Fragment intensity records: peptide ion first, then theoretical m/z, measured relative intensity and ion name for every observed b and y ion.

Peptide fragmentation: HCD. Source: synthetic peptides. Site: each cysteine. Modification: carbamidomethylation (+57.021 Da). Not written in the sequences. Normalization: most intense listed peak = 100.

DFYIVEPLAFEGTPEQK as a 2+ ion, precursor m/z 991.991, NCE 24
147.113  5 y1
263.103  9 b2
275.171  1 y2
426.166  49 b3
501.267  30 y4
539.250  55 b4
602.314  2 y5
608.814  7 y11^2+
638.318  34 b5
659.336  9 y6
767.361  36 b6
779.412  9 y14^2+
788.378  9 y7
860.943  6 y15^2+
935.447  18 y8
977.498  2 b8
1006.484  9 y9
1048.535  9 b9
1195.603  2 b10
1216.621  100 y11
1345.663  41 y12
1444.732  23 y13
1482.715  6 b13
1557.816  4 y14

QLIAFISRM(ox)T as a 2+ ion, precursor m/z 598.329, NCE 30
120.066  21 y1
242.150  62 b2
267.101  5 y2
355.234  33 b3
510.234  56 y4
623.318  60 y5
770.387  77 y6
841.424  100 y7
954.508  76 y8

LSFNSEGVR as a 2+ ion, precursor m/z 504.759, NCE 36
175.119  22 y1
201.123  21 b2
274.187  1 y2
331.209  41 y3
460.251  18 y4
547.283  61 y5
661.326  92 y6
808.395  92 y7
895.427  100 y8

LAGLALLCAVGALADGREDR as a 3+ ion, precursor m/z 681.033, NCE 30
175.119  14 y1
185.128  23 b2
242.150  53 b3
290.146  7 y2
316.659  4 y5^2+
355.234  11 b4
426.271  15 b5
530.263  5 y10^2+
539.355  8 b6
579.797  7 y11^2+
615.315  20 y12^2+
632.311  10 y5
695.331  77 y13^2+
751.873  89 y14^2+
808.415  83 y15^2+
843.933  100 y16^2+
900.475  9 y17^2+
928.986  72 y18^2+
964.505  22 y19^2+